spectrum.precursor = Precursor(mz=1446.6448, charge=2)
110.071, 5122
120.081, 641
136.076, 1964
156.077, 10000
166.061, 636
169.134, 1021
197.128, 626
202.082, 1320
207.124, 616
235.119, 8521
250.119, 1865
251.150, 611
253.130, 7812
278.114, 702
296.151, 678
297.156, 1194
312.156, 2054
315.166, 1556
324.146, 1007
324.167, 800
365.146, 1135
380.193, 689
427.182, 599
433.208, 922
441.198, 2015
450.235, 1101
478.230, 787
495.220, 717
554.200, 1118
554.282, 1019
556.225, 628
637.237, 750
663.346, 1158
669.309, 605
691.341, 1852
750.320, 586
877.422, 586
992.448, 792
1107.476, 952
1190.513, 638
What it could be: {"LSNYLDPVDELHWDDM[Oxidation]IYEGFAPH": "tentative"}
Neutral mass: 2891.275 Da
Interpreted peaks: 156.077 y1 | 235.119 y2-H2O | 253.130 y2 | 110.071 H immonium | 312.156 int DPV | 441.198 int PVDE | 136.076 Y immonium | 250.119 int NY-CO | 691.341 int PVDELH | 315.166 b3 | 202.082 int SN | 297.156 b3-H2O | 365.146 int SNY | 554.200 int HWDD | 450.235 a4 | 169.134 int PV-CO | 554.282 int PVDEL | 324.146 int HW | 324.167 y3 | 478.230 b4 | 495.220 int DELH | 278.114 int NY | 380.193 int ELH | 296.151 int HW-CO | 120.081 F immonium | 197.128 int PV | 251.150 int LH | 427.182 int DPVD

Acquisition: Sample source (organism): Scylla paramamosain. For digestion, trypsin was used. The instrument was Orbitrap Fusion Lumos, and the fragmentation method was HCD.